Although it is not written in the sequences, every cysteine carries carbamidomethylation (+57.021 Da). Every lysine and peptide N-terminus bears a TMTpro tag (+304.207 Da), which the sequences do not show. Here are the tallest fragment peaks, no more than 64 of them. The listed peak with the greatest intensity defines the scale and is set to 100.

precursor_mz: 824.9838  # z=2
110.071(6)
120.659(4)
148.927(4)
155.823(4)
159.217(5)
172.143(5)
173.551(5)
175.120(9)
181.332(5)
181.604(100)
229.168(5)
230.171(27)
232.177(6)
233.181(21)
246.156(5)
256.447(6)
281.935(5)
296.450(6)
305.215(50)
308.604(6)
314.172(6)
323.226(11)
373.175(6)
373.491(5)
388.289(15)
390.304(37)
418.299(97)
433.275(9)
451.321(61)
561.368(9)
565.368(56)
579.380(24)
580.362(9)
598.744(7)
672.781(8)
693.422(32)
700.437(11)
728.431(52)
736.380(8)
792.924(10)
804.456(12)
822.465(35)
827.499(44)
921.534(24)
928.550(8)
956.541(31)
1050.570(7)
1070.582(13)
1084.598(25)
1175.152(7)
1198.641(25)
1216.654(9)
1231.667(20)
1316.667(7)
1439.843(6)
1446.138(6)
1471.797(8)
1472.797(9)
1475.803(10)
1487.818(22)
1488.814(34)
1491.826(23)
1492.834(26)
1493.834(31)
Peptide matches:
#1 IFYVENQK (confidence 0.99)
Mods: only the fixed ones; Calculated mass: 1647.9481 Da; Error: +3.0 ppm; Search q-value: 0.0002; Protein: Phosphorylated adapter RNA export protein (Phax, Q9JJT9); Residues: 298-305
Annotation: cleaved tag at 305.215, a1 at 390.304, b1 at 418.299, y1 at 451.321, y2-H2O at 561.368, b2 at 565.368, y2 at 579.380, y3 at 693.422, a3 at 700.437, b3 at 728.431, y4-H2O at 804.456, y4 at 822.465, b4 at 827.499, y5 at 921.534, a5 at 928.550, b5 at 956.541, b6 at 1070.582, y6 at 1084.598, b7 at 1198.641, y7 at 1231.667

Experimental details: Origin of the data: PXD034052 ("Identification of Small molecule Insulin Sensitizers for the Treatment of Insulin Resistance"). Material from Mus musculus was analysed. Sample conditions: multiplex: pooled TMTpro-16plex channels of mixed experimental conditions. Protease for the digest: trypsin. Precursors were fragmented using HCD; instrument: Orbitrap Eclipse.